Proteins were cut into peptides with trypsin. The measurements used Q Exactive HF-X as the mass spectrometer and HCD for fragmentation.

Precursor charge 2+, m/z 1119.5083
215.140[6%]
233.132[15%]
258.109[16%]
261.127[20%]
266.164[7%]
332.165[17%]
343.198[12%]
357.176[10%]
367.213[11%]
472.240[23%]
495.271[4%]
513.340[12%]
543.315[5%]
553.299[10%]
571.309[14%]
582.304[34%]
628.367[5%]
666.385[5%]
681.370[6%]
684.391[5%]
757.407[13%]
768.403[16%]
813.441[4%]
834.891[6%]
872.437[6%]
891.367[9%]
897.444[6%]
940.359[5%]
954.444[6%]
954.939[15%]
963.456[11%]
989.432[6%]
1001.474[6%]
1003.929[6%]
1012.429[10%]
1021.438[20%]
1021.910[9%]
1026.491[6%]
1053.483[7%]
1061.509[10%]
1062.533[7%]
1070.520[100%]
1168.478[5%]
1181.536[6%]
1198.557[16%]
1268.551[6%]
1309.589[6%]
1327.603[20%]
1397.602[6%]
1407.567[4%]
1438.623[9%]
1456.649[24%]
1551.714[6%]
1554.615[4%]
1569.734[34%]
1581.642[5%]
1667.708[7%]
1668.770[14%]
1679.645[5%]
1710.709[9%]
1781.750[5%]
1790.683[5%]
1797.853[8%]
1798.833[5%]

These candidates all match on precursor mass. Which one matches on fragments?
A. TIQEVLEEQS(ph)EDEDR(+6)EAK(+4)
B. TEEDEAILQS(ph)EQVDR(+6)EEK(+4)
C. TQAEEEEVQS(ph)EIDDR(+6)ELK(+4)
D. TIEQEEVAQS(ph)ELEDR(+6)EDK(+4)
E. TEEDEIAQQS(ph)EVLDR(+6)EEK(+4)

A, sequence TIQEVLEEQS(ph)EDEDR(+6)EAK(+4).

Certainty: high
Fragment matches: 1569.73 -> y13-H3PO4 | 1456.65 -> y12-H3PO4 | 472.24 -> b4 | 1327.60 -> y11-H3PO4 | 1198.56 -> y10-H3PO4 | 258.11 -> internal-QE | 571.31 -> b5 | 757.41 -> y6 | 513.34 -> y4 | 343.20 -> b3 | 963.46 -> y16-H3PO4²⁺ | 553.30 -> b5-H2O | 1012.43 -> y16²⁺ | 357.18 -> internal-QEV | 1797.85 -> y15-H3PO4 | 1667.71 -> y13 | 215.14 -> b2 | 872.44 -> y7 | 1003.93 -> y16-NH3²⁺ | 1001.47 -> y8 | 1168.48 -> y9 | 628.37 -> y5 | 666.39 -> b6-H2O | 684.39 -> b6 | 543.32 -> a5 | 1554.62 -> y12 | 813.44 -> b7 | 1407.57 -> y11-H2O